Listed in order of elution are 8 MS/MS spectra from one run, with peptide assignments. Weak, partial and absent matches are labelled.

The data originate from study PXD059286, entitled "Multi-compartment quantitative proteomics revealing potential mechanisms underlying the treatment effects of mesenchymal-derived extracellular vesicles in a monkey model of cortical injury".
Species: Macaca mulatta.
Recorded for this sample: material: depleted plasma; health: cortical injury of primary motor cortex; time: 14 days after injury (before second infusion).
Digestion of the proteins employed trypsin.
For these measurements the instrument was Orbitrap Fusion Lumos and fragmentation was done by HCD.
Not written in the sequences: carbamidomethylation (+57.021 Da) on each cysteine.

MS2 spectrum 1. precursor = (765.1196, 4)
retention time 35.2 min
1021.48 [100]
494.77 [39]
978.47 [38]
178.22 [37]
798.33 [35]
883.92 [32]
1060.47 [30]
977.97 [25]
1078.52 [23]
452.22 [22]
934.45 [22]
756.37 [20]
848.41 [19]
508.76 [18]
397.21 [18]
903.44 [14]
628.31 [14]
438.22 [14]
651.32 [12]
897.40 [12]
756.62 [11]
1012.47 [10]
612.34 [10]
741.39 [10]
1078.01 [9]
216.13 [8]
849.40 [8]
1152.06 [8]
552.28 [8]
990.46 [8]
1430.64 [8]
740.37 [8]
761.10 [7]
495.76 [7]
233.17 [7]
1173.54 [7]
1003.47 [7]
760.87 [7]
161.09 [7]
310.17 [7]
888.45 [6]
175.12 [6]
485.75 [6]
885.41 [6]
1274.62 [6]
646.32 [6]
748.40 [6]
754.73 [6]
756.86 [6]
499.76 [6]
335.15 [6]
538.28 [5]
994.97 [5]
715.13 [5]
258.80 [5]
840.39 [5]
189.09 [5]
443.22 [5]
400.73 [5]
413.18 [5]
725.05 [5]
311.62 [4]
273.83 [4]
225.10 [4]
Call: none found

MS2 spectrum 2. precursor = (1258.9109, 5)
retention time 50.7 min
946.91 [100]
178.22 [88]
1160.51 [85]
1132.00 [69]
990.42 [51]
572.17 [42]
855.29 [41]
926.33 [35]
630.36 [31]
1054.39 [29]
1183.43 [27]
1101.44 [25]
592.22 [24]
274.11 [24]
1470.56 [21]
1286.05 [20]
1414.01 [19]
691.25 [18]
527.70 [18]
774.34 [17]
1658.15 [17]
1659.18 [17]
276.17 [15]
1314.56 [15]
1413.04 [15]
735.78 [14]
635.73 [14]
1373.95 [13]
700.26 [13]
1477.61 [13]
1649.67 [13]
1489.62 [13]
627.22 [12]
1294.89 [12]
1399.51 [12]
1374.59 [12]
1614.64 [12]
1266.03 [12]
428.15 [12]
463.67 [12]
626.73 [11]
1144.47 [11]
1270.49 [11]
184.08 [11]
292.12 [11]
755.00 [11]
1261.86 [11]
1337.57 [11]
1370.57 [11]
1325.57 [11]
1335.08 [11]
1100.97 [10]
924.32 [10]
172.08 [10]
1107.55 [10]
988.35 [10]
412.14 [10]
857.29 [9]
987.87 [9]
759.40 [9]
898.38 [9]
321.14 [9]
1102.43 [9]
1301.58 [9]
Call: unknown

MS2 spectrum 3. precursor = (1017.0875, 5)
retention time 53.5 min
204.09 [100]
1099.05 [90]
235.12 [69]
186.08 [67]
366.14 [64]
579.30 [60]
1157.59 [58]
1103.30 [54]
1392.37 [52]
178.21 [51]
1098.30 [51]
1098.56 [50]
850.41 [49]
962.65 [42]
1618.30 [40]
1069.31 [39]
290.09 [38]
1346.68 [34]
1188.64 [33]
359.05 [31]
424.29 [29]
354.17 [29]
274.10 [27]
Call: not identified

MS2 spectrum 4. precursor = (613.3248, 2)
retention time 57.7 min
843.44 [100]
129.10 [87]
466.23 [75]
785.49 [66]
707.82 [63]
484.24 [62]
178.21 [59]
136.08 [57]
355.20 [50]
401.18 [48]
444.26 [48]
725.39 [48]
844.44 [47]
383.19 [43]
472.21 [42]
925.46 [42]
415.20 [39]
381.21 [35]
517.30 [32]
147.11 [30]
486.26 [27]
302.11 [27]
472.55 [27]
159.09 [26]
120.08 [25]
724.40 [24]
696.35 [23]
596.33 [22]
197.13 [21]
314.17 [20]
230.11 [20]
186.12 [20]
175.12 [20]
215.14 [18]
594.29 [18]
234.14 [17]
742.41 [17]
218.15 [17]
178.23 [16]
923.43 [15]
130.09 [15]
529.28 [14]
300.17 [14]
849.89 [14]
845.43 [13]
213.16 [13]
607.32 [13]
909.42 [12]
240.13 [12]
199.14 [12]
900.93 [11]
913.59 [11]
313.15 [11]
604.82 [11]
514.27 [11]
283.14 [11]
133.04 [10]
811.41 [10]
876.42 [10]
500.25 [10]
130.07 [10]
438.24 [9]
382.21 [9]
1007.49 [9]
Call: (pyro)-QSALTQPPSVSK - medium, 70%; else something else - very low, 30%
Assigned peaks:
y1 +K	147.11
y2 +S	234.14
y5 +PSV	517.30
y7 +QP	742.41
y8 +T	843.44
b4	383.19
b5 +T	484.24
y1-H2O	129.10
y1-NH3	130.09
y6-H2O	596.33
y7-H2O	724.40
y7-NH3	725.39
b5-H2O	466.23
b6-H2O	594.29
b9-NH3	876.42
a4	355.20
internal-PPSV	381.21

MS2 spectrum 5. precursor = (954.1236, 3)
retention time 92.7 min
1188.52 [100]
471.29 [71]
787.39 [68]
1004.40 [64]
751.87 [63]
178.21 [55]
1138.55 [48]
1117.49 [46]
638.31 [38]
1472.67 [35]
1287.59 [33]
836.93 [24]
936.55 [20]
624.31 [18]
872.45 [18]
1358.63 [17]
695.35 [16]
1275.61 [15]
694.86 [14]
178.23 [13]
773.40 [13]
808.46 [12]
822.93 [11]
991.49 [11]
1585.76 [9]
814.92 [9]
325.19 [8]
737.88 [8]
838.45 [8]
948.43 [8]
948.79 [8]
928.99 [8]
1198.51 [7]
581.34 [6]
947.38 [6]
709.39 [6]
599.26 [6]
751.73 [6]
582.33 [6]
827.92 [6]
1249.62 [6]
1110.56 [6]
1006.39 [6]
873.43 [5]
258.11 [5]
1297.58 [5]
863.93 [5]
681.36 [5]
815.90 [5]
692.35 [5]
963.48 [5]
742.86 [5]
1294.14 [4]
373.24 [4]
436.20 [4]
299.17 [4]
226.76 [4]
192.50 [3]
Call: no peptide assigned

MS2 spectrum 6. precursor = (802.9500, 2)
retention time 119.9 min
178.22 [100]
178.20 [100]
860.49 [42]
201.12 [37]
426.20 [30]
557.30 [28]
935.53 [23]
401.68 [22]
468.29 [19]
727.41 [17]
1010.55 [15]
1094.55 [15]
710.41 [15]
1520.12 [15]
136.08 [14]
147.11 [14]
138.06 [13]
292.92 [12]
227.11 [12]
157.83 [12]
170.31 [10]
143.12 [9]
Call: no confident match

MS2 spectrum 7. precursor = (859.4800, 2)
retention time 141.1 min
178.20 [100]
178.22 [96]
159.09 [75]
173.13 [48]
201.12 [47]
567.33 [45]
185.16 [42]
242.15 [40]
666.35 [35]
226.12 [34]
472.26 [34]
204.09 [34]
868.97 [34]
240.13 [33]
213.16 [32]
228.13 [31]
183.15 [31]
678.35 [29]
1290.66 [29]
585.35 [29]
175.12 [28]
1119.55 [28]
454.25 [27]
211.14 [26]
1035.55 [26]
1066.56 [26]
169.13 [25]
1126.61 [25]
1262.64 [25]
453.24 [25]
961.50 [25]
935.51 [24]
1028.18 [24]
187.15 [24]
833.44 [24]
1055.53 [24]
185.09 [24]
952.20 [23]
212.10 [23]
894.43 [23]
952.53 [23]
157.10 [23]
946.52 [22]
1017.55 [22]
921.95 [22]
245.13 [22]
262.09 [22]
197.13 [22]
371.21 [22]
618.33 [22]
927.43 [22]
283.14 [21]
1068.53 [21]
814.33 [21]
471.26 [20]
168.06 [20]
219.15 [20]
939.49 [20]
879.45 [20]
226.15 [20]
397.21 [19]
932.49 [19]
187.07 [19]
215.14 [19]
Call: unidentified

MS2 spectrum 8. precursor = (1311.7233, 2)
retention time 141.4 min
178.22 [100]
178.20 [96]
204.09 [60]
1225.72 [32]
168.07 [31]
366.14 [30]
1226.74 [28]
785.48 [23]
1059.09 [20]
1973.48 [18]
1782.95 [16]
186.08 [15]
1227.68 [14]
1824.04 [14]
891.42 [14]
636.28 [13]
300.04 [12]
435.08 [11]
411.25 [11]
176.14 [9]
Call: unidentified